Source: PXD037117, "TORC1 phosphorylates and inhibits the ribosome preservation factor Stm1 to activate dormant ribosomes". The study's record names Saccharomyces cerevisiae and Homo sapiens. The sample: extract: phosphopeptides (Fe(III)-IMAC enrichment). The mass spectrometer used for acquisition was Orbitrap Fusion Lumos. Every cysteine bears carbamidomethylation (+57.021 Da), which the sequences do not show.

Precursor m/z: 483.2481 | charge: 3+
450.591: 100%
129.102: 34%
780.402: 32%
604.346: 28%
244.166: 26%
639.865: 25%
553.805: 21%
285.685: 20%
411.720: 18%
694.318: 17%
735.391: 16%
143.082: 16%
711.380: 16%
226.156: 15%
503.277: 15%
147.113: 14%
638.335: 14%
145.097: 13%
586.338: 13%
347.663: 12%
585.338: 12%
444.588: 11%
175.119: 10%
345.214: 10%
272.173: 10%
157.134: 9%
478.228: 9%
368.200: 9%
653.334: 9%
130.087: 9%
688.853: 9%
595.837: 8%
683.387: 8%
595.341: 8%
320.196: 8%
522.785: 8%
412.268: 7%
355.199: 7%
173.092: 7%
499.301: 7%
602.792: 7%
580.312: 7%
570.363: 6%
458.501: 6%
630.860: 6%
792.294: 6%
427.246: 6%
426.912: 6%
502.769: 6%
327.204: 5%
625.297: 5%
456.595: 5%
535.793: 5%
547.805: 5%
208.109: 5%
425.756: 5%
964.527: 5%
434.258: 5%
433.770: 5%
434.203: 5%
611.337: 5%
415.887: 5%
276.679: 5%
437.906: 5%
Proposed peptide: AALRSPDS[+79.9663]PKTPK
Reliability: near certain, 99%
Modifications: phosphorylation on S8 | Error: -0.5 ppm | Bonds covered: 9 of 12 | Measured neutral mass: 1446.722 Da | Order not shown by the fragments: L3-R4, P6-D7, P9-K10
Annotated peaks:
* 147.113 = y1
* 244.166 = y2
* 345.214 = y3
* 570.363 = y5
* 285.685 = y5++
* 653.334 = y11++
* 688.853 = y12++
* 143.082 = b2
* 412.268 = b4
* 499.301 = b5
* 711.380 = b7
* 602.792 = b11++
* 129.102 = y1-H2O
* 130.087 = y1-NH3
* 226.156 = y2-H2O
* 327.204 = y3-H2O
* 276.679 = y5-H2O++
* 320.196 = y6-H3PO4++
* 547.805 = y10-H3PO4++
* 604.346 = y11-H3PO4++
* 639.865 = y12-H3PO4++
* 780.402 = b8-H3PO4
* 503.277 = b10-H3PO4++
* 553.805 = b11-H3PO4++
* 683.387 = a7
* 450.591 = precursor-H3PO4+++